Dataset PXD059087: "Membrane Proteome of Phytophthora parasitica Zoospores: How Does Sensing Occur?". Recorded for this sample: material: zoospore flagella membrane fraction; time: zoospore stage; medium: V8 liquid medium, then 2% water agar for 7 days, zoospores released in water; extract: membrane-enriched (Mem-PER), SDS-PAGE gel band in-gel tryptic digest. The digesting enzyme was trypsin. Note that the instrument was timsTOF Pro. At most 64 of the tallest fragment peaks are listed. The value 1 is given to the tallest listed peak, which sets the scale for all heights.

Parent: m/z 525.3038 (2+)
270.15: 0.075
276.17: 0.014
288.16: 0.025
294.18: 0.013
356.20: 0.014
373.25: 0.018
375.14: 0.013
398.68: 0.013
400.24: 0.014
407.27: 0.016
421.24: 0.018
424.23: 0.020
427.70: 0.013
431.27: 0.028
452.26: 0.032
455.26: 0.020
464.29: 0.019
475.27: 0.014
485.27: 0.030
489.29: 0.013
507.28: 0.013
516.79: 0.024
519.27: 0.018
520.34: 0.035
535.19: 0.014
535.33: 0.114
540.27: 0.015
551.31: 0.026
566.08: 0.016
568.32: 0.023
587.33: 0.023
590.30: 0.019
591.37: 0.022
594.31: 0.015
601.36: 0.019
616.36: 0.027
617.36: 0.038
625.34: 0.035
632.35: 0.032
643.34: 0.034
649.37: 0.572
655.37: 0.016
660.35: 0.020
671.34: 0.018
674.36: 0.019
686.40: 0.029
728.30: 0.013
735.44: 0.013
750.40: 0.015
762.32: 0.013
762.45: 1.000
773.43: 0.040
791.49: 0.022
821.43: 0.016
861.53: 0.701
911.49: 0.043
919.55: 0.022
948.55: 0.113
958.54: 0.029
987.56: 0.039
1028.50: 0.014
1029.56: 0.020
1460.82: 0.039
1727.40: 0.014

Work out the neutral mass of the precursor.
1048.593 Da, found by subtracting 1.00728 from the m/z and multiplying the difference by 2.

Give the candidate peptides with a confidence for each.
{"TSVINAGIFK": "very strong, 99%"}

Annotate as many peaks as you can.
- 294.18: y2
- 407.27: y3
- 464.29: y4
- 535.33: y5
- 649.37: y6
- 762.45: y7
- 861.53: y8
- 948.55: y9
- 288.16: b3
- 643.34: b7
- 276.17: y2-18
- 632.35: y6-17
- 270.15: b3-18
- 568.32: b6-18
- 625.34: b7-18
- 516.79: prec-17^2+
- 356.20: int INAG

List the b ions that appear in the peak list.
b3 and b7.

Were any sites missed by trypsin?
No site was missed.

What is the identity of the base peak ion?
m/z: 762.45 | Ion: y7 | Description: the last 7 residues (INAGIFK), charge 1+

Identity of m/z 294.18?
m/z: 294.18 | Ion: y2 | Description: the last 2 residues (FK), charge 1+